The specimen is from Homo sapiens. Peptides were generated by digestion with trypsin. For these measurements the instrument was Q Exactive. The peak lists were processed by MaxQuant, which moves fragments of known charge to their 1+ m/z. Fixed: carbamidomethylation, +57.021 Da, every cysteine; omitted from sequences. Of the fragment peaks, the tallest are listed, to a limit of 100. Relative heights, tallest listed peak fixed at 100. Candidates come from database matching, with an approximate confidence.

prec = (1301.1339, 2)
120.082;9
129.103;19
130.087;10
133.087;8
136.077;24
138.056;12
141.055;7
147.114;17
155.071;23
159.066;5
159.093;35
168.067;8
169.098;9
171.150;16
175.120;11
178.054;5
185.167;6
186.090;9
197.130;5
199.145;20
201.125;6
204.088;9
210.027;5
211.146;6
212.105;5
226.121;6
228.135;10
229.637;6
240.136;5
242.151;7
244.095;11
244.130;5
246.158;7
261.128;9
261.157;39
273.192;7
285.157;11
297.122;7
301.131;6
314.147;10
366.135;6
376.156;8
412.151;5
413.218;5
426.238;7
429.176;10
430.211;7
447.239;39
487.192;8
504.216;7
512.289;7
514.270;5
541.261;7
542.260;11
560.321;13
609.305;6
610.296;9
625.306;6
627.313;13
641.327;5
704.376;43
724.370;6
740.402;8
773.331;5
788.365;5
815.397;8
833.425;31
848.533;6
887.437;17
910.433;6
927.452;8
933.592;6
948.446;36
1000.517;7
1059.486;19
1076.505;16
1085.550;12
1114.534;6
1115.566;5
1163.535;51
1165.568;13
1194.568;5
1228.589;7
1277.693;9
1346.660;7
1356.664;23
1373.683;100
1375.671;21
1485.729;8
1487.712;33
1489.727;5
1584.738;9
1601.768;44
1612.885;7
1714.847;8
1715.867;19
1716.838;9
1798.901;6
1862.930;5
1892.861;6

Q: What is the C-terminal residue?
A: Lysine, symbol K.

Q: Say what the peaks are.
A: y1-H2O 129.103, y1-NH3 130.087, y1 147.114, imm(W) 159.093, a2 171.150, int(GQ) 186.090, b2 199.145, int(LS) 201.125, int(PL) 211.146, int(NP) 212.105, int(IN) 228.135, int(QD) 244.095, y2-NH3 244.130, int(LM(ox)) 261.128, y2 261.157, int(VGQ) 285.157, int(WN) 301.131, int(GQQ) 314.147, int(DLM(ox)) 376.156, int(VGQQ) 413.218, int(PLSQ) 426.238, int(GQQD) 429.176, y3-NH3 430.211, y3 447.239, int(QDLM(ox)) 504.216, b5 512.289, int(PLSQD) 541.261, y4 560.321, b6-H2O 609.305, b6 627.313, y6 704.376, b7 740.402, y7-H2O 815.397, y7 833.425, b8 887.437, y8 948.446, b9 1000.517, y9-NH3 1059.486, y9 1076.505, y10 1163.535, b11 1228.589, y12-NH3 1356.664, y12 1373.683, y13 1487.712, y14-NH3 1584.738, y14 1601.768, y15 1714.847

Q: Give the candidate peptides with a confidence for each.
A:
1) VVGQQDLM(ox)INNPLSQDEGSLWNK | confident

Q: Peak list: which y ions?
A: y1, y2, y3, y4, y6, y7, y8, y9, y10, y12, y13, y14 and y15.

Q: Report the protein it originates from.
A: TBC1 domain family member 5 (TBC1D5, Q92609), residues 130 to 152.

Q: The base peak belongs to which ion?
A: The peak at m/z 1373.683 comes from y12, that is, the last 12 residues (PLSQDEGSLWNK), charge 1+.